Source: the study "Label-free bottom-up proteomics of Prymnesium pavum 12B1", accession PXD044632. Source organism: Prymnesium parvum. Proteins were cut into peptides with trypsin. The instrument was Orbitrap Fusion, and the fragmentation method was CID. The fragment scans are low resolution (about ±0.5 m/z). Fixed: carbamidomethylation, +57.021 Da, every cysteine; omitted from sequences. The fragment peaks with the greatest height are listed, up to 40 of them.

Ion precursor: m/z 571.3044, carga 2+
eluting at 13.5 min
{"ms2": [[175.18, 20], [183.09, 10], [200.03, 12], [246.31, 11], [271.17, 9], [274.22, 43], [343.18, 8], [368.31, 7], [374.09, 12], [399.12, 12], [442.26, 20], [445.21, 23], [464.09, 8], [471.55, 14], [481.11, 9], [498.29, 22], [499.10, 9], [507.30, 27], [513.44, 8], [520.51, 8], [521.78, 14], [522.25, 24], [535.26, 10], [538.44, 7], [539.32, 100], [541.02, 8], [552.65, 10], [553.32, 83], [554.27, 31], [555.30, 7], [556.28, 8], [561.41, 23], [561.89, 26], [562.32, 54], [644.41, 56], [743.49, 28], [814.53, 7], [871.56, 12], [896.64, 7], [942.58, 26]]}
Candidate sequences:
1. AQAQVAQAQAR, probability 0.99
Mods: none | Calculated monoisotopic mass: 1140.6000 Da | Precursor mass error: -5.0 ppm | Matched intensity: 38% | Cleavages seen: 7 of 10 | Measured neutral mass: 1140.594 Da
Marked peaks: 175.18 [y1], 183.09 [b2-NH3], 200.03 [b2], 246.31 [y2], 271.17 [b3], 399.12 [b4], 445.21 [y4], 498.29 [b5], 499.10 [b5 13C], 556.28 [y5-NH3], 562.32 [prec-H2O++], 644.41 [y6], 743.49 [y7], 871.56 [y8], 896.64 [b9], 942.58 [y9]